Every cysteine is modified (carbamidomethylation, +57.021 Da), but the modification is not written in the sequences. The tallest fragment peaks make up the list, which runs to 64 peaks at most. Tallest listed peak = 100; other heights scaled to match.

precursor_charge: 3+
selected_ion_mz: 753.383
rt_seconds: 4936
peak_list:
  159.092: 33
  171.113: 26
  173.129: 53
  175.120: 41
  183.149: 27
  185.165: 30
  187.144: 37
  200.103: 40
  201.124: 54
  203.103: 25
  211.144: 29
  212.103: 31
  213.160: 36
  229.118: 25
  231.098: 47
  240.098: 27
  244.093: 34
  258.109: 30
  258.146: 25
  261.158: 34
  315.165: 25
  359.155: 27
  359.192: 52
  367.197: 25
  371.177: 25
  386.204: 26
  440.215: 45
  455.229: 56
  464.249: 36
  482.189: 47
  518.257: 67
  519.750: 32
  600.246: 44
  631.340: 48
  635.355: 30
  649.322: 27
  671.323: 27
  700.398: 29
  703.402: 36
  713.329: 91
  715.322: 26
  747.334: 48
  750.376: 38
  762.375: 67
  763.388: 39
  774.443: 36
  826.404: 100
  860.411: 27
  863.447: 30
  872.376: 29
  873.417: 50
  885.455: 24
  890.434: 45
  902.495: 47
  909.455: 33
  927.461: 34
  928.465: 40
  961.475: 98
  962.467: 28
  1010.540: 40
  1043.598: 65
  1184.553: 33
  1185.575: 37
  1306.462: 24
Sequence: CPIGGDLITEQLAQMLDQQK [90%]
Molecular formula: C95H160N26O33S2
Monoisotopic mass: 2257.1083 Da
Explained intensity: 36%
Backbone bonds with an ion: 11 of 19
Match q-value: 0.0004
Order taken from the database: C1-I3, G4-D6, E10-Q11, D17-K20
Fragment annotation:
518.257: y4
631.340: y5
762.375: y6
890.434: y7
961.475: y8
371.177: b3
600.246: b6
713.329: b7
826.404: b8
927.461: b9
1184.553: b11
258.146: y2-NH3
386.204: y3-NH3
873.417: y7-NH3
1185.575: y10-NH3
909.455: b9-H2O
359.155: internal TEQ
440.215: internal PIGGD

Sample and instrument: The runs appear to be proteomic (1 µg total) injections of what may be sand samples, possibly extracted with acetic acid. They fall into two groups (e1 and e2) with three runs each. Protein cleavage by trypsin. Peptides were fragmented with HCD.